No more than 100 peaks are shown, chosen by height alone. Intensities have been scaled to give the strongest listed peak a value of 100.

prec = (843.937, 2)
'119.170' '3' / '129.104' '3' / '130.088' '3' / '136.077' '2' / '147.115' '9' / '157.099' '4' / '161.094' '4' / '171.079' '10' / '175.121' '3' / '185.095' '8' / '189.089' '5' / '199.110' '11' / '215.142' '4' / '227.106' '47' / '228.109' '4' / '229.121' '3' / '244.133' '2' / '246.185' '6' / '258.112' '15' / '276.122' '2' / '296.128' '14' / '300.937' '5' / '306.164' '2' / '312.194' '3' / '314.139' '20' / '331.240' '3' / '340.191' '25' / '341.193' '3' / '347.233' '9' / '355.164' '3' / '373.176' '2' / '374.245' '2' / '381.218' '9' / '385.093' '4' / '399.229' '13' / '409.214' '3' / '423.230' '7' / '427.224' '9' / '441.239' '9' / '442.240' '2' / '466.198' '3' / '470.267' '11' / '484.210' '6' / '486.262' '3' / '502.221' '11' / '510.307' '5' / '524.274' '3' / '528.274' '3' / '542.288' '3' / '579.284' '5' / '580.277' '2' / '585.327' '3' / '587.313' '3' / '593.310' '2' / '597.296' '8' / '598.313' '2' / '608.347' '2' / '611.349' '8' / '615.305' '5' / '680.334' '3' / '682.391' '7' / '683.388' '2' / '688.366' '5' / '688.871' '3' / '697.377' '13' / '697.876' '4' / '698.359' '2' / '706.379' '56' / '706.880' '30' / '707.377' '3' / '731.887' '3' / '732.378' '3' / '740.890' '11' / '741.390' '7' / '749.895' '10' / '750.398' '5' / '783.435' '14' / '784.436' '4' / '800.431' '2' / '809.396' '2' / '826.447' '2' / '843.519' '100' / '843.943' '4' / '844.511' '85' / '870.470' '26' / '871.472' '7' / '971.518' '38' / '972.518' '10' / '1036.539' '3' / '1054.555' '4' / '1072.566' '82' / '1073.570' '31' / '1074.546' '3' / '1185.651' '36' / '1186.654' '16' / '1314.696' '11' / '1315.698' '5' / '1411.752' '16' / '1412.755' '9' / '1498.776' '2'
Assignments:
* 147.115 = y1 +K
* 246.185 = y2 +V
* 347.233 = y3 +T
* 611.349 = y5 +TY
* 682.391 = y6 +A
* 783.435 = y7 +T
* 870.470 = y8 +S
* 971.518 = y9 +T
* 486.262 = y9++
* 1072.566 = y10 +T
* 1185.651 = y11 +I
* 1314.696 = y12 +E
* 1411.752 = y13 +P
* 706.379 = y13++
* 1498.776 = y14 +S
* 749.895 = y14++
* 189.089 = b2 +TS
* 276.122 = b3 +S
* 373.176 = b4 +P
* 502.221 = b5 +E
* 615.305 = b6 +I
* 129.104 = y1-H2O
* 130.088 = y1-NH3
* 427.224 = y8-NH3++
* 1054.555 = y10-H2O
* 528.274 = y10-NH3++
* 697.377 = y13-H2O++
* 740.890 = y14-H2O++
* 171.079 = b2-H2O
* 258.112 = b3-H2O
* 355.164 = b4-H2O
* 484.210 = b5-H2O
* 597.296 = b6-H2O
* 161.094 = a2
* 587.313 = a6
* 157.099 = int(SP-CO)
* 185.095 = int(SP)
* 199.110 = int(PE-CO)
* 215.142 = int(IT)
* 227.106 = int(PE)
* 296.128 = int(SPE-H2O)
* 314.139 = int(SPE)
* 340.191 = int(PEI)
* 441.239 = int(PEIT)
* 542.288 = int(PEITT)
* 136.077 = imm Y
* 228.109 = int(PE) isotope
* 341.193 = int(PEI) isotope
* 442.240 = int(PEIT) isotope
* 683.388 = y6 isotope
* 697.876 = y13-H2O++ isotope
* 706.880 = y13++ isotope
* 707.377 = y13++ 2nd isotope
* 741.390 = y14-H2O++ isotope
* 750.398 = y14++ isotope
* 784.436 = y7 isotope
* 871.472 = y8 isotope
* 972.518 = y9 isotope
* 1073.570 = y10 isotope
* 1186.654 = y11 isotope
* 1315.698 = y12 isotope
* 1412.755 = y13 isotope
Proposed peptides:
1) TSSPEITTSTATYTVK [99%]
Modifications: none
Elemental formula: C72H119N17O29
Calculated monoisotopic mass: 1685.8360 Da
Share of listed intensity explained: 70%
Bonds covered: 13 of 15
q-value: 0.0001
Neutral mass: 1685.859 Da
Residues whose order the peaks leave open: T1-S2, T12-Y13

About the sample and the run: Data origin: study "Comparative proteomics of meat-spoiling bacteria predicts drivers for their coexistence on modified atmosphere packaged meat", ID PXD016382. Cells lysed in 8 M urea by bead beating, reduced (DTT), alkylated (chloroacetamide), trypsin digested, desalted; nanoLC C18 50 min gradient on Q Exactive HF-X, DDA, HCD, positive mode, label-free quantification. The digest was prepared with trypsin. MS instrument: Q Exactive HF-X | fragmentation: HCD.